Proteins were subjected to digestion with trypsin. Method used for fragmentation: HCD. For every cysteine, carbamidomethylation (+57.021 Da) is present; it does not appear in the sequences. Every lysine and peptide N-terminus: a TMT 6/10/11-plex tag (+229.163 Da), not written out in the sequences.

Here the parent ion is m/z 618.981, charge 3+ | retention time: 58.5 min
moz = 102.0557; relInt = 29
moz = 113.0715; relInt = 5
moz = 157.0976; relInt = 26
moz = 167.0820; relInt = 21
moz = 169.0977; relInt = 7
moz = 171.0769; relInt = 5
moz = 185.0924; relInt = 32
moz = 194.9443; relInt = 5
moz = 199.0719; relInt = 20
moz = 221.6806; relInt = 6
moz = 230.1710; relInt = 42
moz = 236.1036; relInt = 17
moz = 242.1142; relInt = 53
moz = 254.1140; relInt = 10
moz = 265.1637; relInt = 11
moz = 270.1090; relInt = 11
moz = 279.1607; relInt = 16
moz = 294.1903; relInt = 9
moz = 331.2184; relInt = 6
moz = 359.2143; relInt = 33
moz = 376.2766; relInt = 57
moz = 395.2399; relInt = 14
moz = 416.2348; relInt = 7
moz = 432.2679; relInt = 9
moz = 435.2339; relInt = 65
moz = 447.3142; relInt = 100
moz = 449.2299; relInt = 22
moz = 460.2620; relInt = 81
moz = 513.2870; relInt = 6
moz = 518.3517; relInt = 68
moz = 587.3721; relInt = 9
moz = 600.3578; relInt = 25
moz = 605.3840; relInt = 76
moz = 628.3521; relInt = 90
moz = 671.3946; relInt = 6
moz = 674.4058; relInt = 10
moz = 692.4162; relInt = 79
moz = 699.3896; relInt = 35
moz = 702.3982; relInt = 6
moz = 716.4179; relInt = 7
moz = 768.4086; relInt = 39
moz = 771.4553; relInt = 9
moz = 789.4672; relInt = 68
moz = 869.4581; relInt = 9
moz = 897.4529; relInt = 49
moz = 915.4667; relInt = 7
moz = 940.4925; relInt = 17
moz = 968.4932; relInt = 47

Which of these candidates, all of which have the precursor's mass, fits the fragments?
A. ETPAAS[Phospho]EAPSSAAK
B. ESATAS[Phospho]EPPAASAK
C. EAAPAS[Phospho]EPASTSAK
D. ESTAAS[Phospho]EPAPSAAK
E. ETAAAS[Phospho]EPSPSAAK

ETPAAS[Phospho]EAPSSAAK, labeled A.

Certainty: almost certain
Fragment annotation: 376.2766 y1 | 447.3142 y2 | 518.3517 y3 | 605.3840 y4 | 692.4162 y5 | 789.4672 y6 | 395.2399 y6++ | 359.2143 b1 | 460.2620 b2 | 628.3521 b4 | 699.3896 b5 | 587.3721 y4-H2O | 294.1903 y4-H2O++ | 674.4058 y5-H2O | 771.4553 y6-H2O | 768.4086 b6-H3PO4 | 897.4529 b7-H3PO4 | 968.4932 b8-H3PO4 | 331.2184 a1 | 432.2679 a2 | 600.3578 a4 | 671.3946 a5 | 157.0976 int PS-CO | 167.0820 int PS-H2O | 169.0977 int PA | 185.0924 int PS | 102.0557 immonium E | 230.1710 cleaved tag